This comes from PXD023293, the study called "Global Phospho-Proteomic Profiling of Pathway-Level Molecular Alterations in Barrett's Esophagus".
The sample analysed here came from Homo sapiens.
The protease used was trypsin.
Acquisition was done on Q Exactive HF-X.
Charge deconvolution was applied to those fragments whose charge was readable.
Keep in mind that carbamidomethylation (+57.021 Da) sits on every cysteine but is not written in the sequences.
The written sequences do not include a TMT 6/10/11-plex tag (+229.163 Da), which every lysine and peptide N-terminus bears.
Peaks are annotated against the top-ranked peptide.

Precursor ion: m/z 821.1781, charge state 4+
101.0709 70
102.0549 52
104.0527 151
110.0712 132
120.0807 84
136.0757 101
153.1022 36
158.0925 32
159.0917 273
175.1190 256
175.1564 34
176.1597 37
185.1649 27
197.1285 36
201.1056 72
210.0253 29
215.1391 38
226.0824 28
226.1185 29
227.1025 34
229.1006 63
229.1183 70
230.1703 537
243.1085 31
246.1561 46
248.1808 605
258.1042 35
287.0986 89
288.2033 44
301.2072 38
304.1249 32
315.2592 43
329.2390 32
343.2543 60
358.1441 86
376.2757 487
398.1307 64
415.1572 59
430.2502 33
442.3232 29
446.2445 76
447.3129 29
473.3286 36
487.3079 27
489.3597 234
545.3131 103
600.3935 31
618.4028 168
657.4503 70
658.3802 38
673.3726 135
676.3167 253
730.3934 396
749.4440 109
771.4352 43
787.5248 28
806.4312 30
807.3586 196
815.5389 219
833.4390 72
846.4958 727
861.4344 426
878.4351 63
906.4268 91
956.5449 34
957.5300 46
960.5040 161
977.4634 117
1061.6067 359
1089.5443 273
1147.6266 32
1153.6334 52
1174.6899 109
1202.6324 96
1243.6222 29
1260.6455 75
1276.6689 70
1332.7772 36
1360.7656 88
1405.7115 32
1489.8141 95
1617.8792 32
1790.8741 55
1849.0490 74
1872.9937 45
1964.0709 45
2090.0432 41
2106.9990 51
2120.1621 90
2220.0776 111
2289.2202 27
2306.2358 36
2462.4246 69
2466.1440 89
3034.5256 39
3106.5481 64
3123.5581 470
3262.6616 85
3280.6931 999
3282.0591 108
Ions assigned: imm(Q) = 101.07 | imm(E) = 102.05 | imm(M) = 104.05 | y1-NH3 = 158.09 | imm(W) = 159.09 | y1 = 175.12 | cleaved tag = 230.17 | a1 = 315.26 | b1 = 343.25 | b3 = 815.54 | y7 = 878.44 | b5 = 1061.61 | y9 = 1147.63 | b6 = 1174.69 | y10 = 1276.67 | a7 = 1332.78 | b7 = 1360.77 | y11 = 1405.71 | b8 = 1489.81 | b9 = 1617.88 | y14 = 1790.87
Match: IKDMDLWEQQEEERITTMQLER selected as M+2
P(correct): 98%
Not ruled out: none close
Theoretical neutral mass: 3278.6681 Da; Source protein: Eukaryotic translation initiation factor 3 subunit A (EIF3A, Q14152); Protein positions: 719-740; Precursor neutral mass: 3280.683 Da (M+2 peak); Order not fixed by the main ion series: K2-D3, M4-D5, Q10-E11, R14-I15, T16-E21